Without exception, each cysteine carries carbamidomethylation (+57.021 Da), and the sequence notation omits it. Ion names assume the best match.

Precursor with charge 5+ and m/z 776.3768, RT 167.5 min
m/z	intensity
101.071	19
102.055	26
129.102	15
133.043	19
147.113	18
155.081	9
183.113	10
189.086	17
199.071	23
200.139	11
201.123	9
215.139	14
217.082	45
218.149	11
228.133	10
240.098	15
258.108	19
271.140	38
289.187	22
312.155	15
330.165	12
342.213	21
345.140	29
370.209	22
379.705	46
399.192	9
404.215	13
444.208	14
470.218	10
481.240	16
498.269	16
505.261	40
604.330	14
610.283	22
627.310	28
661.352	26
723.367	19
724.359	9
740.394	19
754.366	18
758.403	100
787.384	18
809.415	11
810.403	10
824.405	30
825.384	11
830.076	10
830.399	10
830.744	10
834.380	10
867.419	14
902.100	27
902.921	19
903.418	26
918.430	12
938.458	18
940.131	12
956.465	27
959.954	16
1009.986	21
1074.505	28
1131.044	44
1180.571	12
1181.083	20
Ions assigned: no assignments
Matches: not identified
Neutral mass: 3876.848 Da

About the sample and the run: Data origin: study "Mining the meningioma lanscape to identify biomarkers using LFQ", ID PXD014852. The sample under study is from Homo sapiens. Label-free global proteomics of surgically resected meningioma tissue and non-tumor controls (dura and arachnoid mater) from individual patients, analysed by WHO grade and radiological parameters to find prognostic markers. This deposit contains a single run from a meningioma tissue sample. Sample conditions: material: brain tumor tissue; clinical group: meningioma. The protease here was trypsin. Mass spectrometer Q Exactive, fragmentation HCD.